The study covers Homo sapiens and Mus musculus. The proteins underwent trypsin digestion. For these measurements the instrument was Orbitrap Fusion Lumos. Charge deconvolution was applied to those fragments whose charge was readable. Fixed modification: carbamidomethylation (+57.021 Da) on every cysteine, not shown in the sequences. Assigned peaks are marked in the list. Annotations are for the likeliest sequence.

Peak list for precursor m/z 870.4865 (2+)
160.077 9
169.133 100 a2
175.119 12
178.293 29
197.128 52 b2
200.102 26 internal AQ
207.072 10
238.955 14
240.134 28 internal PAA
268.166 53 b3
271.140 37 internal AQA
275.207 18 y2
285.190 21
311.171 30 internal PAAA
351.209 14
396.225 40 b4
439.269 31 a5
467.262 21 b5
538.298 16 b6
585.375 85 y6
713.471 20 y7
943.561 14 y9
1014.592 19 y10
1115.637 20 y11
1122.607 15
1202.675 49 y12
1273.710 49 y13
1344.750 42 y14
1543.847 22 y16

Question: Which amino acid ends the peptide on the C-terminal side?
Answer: K, that is, lysine.

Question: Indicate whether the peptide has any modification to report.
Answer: None to report.

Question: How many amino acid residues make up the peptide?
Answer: Residue count: 18.

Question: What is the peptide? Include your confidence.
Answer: PVAQAASTATEKPAAAKK
Probability: 99%

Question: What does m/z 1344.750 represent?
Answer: m/z 1344.750: y14, the last 14 residues (AASTATEKPAAAKK), charge 1+.